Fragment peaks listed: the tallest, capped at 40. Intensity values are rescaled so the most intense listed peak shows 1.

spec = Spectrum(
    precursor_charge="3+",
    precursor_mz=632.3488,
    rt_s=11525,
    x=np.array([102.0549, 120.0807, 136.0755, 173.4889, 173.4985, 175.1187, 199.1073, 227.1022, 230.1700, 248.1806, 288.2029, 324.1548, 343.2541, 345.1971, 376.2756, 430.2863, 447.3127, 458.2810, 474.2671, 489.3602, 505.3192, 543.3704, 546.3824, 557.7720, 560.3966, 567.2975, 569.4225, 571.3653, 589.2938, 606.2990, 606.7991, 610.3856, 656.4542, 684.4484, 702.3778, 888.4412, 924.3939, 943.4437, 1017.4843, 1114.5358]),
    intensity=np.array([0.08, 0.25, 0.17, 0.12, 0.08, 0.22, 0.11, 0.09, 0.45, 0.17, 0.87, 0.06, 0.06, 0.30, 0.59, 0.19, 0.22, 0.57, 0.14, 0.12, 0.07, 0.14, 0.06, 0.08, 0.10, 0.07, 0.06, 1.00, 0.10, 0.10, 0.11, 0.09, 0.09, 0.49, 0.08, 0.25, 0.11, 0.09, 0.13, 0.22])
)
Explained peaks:
175.12,y1 +R
288.20,y2 +L
474.27,y4 +AD
589.29,y5 +D
702.38,y6 +L
888.44,y8 +GE
1017.48,y9 +E
1114.54,y10 +P
557.77,y10 2+
606.30,y11 2+ +P
345.20,b1 +(+229.16)-D
458.28,b2 +I
571.37,b3 +L
684.45,b4 +I
430.29,a2
543.37,a3
656.45,a4
199.11,internal-PE-CO
227.10,internal-PE
324.15,internal-PPE
102.05,immonium E
230.17,tag ion
606.80,y11 2+ iso1
Top candidate: (+229.16)-DILIPPEGELDADLR
Probability: 99%
Share of listed intensity explained: 71%; Bonds covered: 12 of 14; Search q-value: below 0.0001; Order not shown by the fragments: G8-E9, A12-D13

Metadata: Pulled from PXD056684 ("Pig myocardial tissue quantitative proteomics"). Sample from Sus scrofa domesticus. Experimental condition: strain: Large White; material: myocardial tissue. The digesting enzyme was trypsin. Fragment spectra were generated by HCD and measured on Orbitrap Fusion.